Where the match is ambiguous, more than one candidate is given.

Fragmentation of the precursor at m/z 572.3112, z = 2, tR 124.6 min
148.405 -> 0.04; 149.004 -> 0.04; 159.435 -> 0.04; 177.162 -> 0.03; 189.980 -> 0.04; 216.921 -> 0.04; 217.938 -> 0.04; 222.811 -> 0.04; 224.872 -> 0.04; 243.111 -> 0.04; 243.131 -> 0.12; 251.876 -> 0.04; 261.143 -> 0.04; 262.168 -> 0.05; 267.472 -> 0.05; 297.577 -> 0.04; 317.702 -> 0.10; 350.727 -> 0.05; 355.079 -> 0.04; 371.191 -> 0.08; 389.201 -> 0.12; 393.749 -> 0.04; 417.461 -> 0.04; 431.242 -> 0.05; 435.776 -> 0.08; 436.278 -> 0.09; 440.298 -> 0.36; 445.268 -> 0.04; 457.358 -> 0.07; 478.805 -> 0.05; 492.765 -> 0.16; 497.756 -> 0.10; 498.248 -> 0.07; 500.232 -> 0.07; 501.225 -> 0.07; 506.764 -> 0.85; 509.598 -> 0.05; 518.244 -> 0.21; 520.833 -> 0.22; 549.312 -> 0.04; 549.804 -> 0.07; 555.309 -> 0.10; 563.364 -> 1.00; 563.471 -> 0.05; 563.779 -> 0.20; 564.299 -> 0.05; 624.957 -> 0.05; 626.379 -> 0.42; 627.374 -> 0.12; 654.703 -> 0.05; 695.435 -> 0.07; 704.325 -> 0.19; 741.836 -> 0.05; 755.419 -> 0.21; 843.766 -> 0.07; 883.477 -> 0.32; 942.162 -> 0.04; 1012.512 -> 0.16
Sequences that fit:
1) GRLLWEQEL - 99%
PTMs: none | Molecular formula: C52H82N14O15 | Mass error: -0.5 ppm | Explained intensity: 48% | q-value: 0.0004 | Protein: Actin nucleation-promoting factor WAS (WAS, P42768) | Protein positions: 93-101 | Protein's organism: Homo sapiens | Neutral mass: 1142.608 Da | Residues whose order the peaks leave open: G1-L4
Fragment matches: y2-H2O at 243.131, y2 at 261.143, y3-H2O at 371.191, y3 at 389.201, b4 at 440.298, b8-H2O^2+ at 497.756, b8-NH3^2+ at 498.248, y4-H2O at 500.232, y4-NH3 at 501.225, b8^2+ at 506.764, y4 at 518.244, b5 at 626.379, y5 at 704.325, b6 at 755.419, b7 at 883.477, b8 at 1012.512

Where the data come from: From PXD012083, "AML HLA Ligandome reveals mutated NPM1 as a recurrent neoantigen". This one is from Homo sapiens. Cell lysis, HLA class I capture with W6/32 or HLA-DR capture with L243 on Protein A Sepharose, acetic acid elution, MWCO filtration, C18 StageTip desalting; nanoLC-MS/MS on in-house C18 columns, Orbitrap Elite (patients) or Fusion Lumos (cell lines). Conditions of this sample: material: peripheral blood mononuclear cells; clinical group: acute myeloid leukemia; extract: HLA-bound peptides (immunoprecipitation). Enzyme: none (no digestion step). Peptide fragmentation: CID.